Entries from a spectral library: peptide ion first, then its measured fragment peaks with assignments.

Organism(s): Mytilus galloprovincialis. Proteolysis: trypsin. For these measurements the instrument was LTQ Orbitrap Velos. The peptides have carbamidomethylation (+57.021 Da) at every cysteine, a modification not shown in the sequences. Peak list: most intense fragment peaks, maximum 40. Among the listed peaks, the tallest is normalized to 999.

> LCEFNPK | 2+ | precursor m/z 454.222
129.102	81	y1-H2O+
131.118	131	?
133.043	67	Imm-C(cam)
147.113	110	y1+
157.133	121	?
171.076	47	?
175.119	70	?
183.113	47	?
187.144	52	?
188.037	57	?
199.054	81	?
199.071	71	?
205.064	97	?
226.155	162	y2-H2O+
231.112	69	?
244.165	821	y2+
246.127	137	a2+
249.123	73	?
257.096	127	?
262.085	185	int. CE-CO
274.122	212	b2+
290.080	204	int. CE
296.159	49	?
313.186	54	?
341.182	114	y3-NH3+
358.208	187	y3+
363.198	45	?
373.150	42	?
388.674	63	y6-H2O++
397.679	207	y6++
437.148	110	int. CEF
478.225	78	?
505.276	273	y4+
551.190	116	int. CEFN
591.310	103	?
616.307	119	y5-H2O+
634.319	773	y5+
704.394	171	?
777.324	49	y6-NH3+
794.350	999	y6+
Reliability: firm, 99%